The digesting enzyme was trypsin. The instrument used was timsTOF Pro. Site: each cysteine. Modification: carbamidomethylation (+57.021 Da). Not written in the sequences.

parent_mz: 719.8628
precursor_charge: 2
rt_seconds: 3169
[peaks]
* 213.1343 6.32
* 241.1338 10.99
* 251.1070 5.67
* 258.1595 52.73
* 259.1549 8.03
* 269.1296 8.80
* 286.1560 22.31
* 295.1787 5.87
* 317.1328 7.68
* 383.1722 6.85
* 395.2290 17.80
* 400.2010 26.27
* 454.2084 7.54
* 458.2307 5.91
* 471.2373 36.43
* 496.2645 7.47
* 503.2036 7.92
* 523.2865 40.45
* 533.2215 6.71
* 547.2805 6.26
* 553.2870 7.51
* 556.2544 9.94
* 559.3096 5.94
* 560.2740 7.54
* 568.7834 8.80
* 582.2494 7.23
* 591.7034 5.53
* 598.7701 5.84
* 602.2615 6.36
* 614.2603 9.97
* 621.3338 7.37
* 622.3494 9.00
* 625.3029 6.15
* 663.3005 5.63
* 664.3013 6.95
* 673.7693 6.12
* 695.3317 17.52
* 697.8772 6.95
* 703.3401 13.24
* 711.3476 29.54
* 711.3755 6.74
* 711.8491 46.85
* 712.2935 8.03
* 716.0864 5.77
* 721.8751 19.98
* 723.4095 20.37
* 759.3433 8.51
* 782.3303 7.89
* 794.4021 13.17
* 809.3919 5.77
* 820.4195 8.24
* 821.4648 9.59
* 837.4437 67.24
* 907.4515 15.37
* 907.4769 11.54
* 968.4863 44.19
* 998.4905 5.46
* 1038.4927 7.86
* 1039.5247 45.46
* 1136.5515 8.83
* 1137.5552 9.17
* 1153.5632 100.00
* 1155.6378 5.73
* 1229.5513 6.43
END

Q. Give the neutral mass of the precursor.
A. By the relation M = (m/z − 1.00728) × 2, M is 1437.711 Da.

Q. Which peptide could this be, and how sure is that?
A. WVNAMNTVQTFK
Assignment confidence: very high
Next best: none

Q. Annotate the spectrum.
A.
a2	258.1595
b2	286.1560
b3-NH3	383.1722
y3	395.2290
b3	400.2010
b4-NH3	454.2084
b4	471.2373
y4	523.2865
y10-NH3++	568.7834
y5	622.3494
prec-NH3++	711.3476
prec-NH3++ iso1	711.8491
y6	723.4095
y7-NH3	820.4195
y7	837.4437
y8	968.4863
y9	1039.5247
y10-NH3	1136.5515
y10-NH3 iso1	1137.5552
y10	1153.5632

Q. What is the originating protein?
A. AB hydrolase-1 domain-containing protein (EDS130_LOCUS11210, A0A814BGL6, Adineta ricciae), residues 254 to 265; it is shared, with other genes numbering 1.

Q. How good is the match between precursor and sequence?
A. Calculation gives m/z 719.8610, hence an error of +2.5 ppm.

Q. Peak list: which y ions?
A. y3, y4, y5, y6, y7, y8, y9 and y10.